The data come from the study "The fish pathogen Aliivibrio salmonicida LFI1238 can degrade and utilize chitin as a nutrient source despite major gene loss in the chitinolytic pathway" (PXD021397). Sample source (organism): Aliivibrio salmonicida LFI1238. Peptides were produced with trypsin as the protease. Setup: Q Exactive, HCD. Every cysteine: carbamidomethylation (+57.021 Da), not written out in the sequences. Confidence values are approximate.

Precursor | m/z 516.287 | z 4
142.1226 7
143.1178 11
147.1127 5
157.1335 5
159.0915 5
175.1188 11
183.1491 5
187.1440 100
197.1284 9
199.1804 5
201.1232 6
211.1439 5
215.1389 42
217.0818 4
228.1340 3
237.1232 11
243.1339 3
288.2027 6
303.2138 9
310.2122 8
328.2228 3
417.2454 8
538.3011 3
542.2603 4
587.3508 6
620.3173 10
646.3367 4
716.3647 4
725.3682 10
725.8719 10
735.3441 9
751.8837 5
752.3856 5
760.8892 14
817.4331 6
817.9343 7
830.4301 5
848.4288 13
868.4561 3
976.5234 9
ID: TLLTLAGTSEVKLDAMDRK (confidence 99%)
PTMs: none
Calculated monoisotopic mass: 2061.1140 Da
Intensity explained: 72%
Protein match: DNA-directed RNA polymerase subunit beta (rpoB, B6ENR3)
Location: 977-995
Residues the ladder does not order: T1-L2, G7-T8, S9-E10, A15-D17
Marked peaks: 147.1127 y1, 303.2138 y2, 620.3173 y5, 735.3441 y6, 848.4288 y7, 976.5234 y8, 538.3011 y9++, 646.3367 y11++, 725.3682 y13++, 760.8892 y14++, 817.4331 y15++, 215.1389 b2, 328.2228 b3, 716.3647 y13-H2O++, 751.8837 y14-H2O++, 197.1284 b2-H2O, 310.2122 b3-H2O, 187.1440 a2, 217.0818 internal-SE, 725.8719 y13++ iso1, 752.3856 y14-H2O++ iso1, 817.9343 y15++ iso1